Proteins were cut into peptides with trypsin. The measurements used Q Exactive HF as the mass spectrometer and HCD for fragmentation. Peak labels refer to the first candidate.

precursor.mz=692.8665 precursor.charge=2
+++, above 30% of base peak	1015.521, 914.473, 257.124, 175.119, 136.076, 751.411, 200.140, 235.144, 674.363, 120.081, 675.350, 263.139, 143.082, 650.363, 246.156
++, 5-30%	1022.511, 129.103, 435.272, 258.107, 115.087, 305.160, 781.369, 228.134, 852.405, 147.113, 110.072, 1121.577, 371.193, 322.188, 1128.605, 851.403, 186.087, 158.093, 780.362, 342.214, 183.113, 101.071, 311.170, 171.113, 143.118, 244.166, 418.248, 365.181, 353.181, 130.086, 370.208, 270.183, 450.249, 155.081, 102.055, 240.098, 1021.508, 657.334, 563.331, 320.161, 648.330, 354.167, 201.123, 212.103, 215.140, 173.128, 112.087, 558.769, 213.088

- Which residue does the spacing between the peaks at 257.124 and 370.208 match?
  Gap: 113.084 | Match: leucine or isoleucine (L/I) | Residue mass: 113.084

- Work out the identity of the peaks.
  y(1) +R (175.119), y(2) +F (322.188), y(3) +Q (450.249), y(4) +L (563.331), y(5) +S (650.363), y(6) +T (751.411), y(7) +Y (914.473), y(8) +T (1015.521), y(9) +L (1128.605), b(2) +AA (143.082), b(3) +N (257.124), b(4) +L (370.208), y(1)-NH3 (158.093), y(2)-NH3 (305.160), b(3)-NH3 (240.098), b(4)-NH3 (353.181), a(2) (115.087), a(4) (342.214), internal SL-CO (173.128), internal SL-H2O (183.113), internal AN (186.087), internal NL-CO (200.140), internal SL (201.123), internal LT (215.140), internal NL (228.134), imm(Q) (101.071), imm(R-NH3) (112.087), imm(F) (120.081), imm(Y) (136.076)

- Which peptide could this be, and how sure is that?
  AANLTYTSLQFR, 99%